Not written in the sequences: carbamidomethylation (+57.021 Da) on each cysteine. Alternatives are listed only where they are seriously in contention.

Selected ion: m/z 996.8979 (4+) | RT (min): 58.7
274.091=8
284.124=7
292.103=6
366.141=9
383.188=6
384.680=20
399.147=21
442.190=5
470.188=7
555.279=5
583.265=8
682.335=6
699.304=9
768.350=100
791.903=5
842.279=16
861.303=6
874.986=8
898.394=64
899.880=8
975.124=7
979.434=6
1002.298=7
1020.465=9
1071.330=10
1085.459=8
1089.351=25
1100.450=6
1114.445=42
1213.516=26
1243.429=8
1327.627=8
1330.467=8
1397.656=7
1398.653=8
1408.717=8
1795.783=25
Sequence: GDGWHCECSPGSCGPGLDCVPEGDALVCADPCQAHR picked at isotope +1
Conf.: 0.90
Modifications: only the fixed ones | Calculated monoisotopic mass: 3982.5644 Da | Matched intensity: 76% | Bond coverage: 11 of 35 | From protein: Uromodulin (UMOD, P07911) | Location: 143-178 | Protein's organism: Homo sapiens | Measured neutral mass: 3983.562 Da (M+1 peak) | Order not shown by the fragments: G1-E7, C8-S9, P10-G11, C13-L17, D18-V20, P21-D24, A25-L26, C28-A29, P31-R36
Ion assignments: internal-PEG at 284.124, internal-PGLD at 383.188, y6++ at 384.680, internal-PEGD at 399.147, y7++ at 442.190, internal-PEGDA at 470.188, y6 at 768.350, b7 at 842.279, y16++ at 898.394, b9-H2O at 1071.330, y19++ at 1085.459, b9 at 1089.351, y9 at 1114.445, y10 at 1213.516, b11 at 1243.429, b12 at 1330.467, y12 at 1397.656, y12 isotope at 1398.653, y16 at 1795.783

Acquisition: The origin of the sample is Homo sapiens. Conditions of this sample: material: urine; method: MStern blot, Q Exactive, 75 min gradient, DDA. Digest: trypsin. Method used for fragmentation: HCD.